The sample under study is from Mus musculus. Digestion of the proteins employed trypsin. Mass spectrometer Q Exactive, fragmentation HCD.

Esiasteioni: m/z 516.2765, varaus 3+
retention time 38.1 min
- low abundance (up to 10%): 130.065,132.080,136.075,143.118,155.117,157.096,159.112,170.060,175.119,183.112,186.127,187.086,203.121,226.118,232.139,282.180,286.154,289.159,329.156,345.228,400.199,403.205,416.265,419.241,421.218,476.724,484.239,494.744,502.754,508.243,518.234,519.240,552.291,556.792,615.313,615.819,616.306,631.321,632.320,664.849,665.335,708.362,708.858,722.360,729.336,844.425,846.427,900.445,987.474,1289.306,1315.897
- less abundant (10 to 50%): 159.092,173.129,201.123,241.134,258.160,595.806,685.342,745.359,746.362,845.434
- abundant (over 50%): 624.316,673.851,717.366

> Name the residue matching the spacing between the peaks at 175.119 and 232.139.
The difference is 57.020, which corresponds to glycine (G), residue mass 57.021.

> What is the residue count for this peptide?
14 residues in total.

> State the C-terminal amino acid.
It is arginine (R).

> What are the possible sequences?
LSVGSVYRPNQNGR - 0.99

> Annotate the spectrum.
136.075 [Y immonium], 157.096 [int(VG)], 173.129 [a2], 175.119 [y1], 183.112 [b2-H2O], 201.123 [b2], 232.139 [y2], 282.180 [b3-H2O], 329.156 [y3-NH3], 419.241 [int(VYR)], 421.218 [y7²⁺], 502.754 [y8²⁺], 552.291 [y9²⁺], 595.806 [y10²⁺], 615.313 [y11-H2O²⁺], 615.819 [y11-H2O²⁺ isotope], 624.316 [y11²⁺], 664.849 [y12-H2O²⁺], 665.335 [y12-NH3²⁺], 673.851 [y12²⁺], 685.342 [y6], 708.362 [y13-H2O²⁺], 708.858 [y13-NH3²⁺], 717.366 [y13²⁺], 987.474 [y8-NH3]
Likely also present: WVNLDNNR [z=2] - 286.154 [b2], 289.159 [y2], 400.199 [b3], 403.205 [y3], 518.234 [y4], 745.359 [y6], 844.425 [y7]